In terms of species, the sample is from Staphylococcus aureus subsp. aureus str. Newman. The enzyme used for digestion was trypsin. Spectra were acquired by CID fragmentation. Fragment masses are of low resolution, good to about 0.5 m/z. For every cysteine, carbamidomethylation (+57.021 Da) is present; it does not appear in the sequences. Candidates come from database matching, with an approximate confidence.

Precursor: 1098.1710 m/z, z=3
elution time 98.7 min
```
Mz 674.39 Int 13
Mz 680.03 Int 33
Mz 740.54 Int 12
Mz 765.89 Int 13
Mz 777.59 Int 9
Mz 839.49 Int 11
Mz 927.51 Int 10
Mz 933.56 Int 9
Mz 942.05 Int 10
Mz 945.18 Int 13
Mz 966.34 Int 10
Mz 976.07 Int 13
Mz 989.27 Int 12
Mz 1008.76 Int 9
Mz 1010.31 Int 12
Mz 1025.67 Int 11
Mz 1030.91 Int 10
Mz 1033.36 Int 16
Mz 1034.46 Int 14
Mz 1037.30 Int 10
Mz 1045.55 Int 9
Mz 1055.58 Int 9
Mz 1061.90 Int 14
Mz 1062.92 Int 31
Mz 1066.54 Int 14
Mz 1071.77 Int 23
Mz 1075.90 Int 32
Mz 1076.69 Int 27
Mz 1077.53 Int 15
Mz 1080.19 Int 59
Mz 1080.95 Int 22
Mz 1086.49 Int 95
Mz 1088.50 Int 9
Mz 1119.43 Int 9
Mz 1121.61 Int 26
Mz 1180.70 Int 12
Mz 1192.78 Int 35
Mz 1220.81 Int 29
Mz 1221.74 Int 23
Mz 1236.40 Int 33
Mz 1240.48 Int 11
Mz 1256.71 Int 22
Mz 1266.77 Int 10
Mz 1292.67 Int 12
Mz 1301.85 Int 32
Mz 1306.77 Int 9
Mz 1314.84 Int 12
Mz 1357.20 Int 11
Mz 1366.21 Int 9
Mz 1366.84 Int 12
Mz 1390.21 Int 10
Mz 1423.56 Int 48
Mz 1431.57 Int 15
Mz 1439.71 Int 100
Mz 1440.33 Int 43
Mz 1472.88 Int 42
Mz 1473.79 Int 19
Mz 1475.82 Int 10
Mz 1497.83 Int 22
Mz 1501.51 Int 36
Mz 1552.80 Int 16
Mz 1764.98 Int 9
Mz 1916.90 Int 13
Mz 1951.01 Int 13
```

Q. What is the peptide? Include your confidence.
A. QYGVNEMSFDTMVLFGDHAASPHGTPGDRR
Posterior probability: 0.99
Could also be: none in contention

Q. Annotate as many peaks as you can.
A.
m/z 680.03: y13++
m/z 765.89: y15++
m/z 839.49: y16++
m/z 1061.90: y20++
m/z 1119.43: y21++
m/z 1192.78: y22++
m/z 1236.40: y23++
m/z 1301.85: y24++
m/z 1366.21: y25++
m/z 1423.56: y26++
m/z 1472.88: y27++
m/z 1501.51: y28++
m/z 1055.58: y29+++
m/z 1062.92: b19-H2O++
m/z 674.39: y19+++ or b6-NH3